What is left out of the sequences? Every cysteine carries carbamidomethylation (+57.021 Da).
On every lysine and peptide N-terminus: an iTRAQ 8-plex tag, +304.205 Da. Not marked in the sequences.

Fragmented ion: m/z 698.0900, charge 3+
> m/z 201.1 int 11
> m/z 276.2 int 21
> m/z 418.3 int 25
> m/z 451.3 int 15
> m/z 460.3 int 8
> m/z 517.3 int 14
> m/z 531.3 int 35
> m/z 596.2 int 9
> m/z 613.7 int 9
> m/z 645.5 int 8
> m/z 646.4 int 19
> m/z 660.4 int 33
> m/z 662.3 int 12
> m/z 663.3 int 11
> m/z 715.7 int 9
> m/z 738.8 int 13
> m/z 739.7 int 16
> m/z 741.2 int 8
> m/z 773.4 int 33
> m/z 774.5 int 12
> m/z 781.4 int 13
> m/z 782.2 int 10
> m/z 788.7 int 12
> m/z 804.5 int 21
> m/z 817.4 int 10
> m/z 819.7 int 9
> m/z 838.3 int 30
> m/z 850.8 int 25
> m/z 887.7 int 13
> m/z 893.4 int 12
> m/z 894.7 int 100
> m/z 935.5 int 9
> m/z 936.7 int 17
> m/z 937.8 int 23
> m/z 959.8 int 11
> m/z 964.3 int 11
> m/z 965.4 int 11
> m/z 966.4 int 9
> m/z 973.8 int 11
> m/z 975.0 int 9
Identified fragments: 531.3: y5 | 773.4: y7 | 660.4: y6 or b6++ | 838.3: y12++ | 418.3: b1 | 646.4: b3 | 517.3: b2 | 781.4: b8++ | 887.7: b5 | 788.7: y11++ | 959.8: b12++ | 817.4: b9++ | 460.3: y4
Proposed peptides: {"LVEQLKLEAGVER": "99%"}
Theoretical neutral mass: 2091.2513 Da
Intensity explained: 37%
Bonds covered: 8 of 12
Protein: Guanine nucleotide-binding protein subunit gamma (Gng10, Q3KRE3)
Residues the ladder does not order: Q4-L5, L7-E8, G10-E12

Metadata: Sample species: Rattus rattus. Sample conditions: material: INS-1E insulinoma cells; strain: INS-1E. Proteins were subjected to digestion with trypsin. Acquisition details: instrument LTQ Orbitrap Velos, fragmentation CID. The fragment scans are low resolution (about ±0.5 m/z).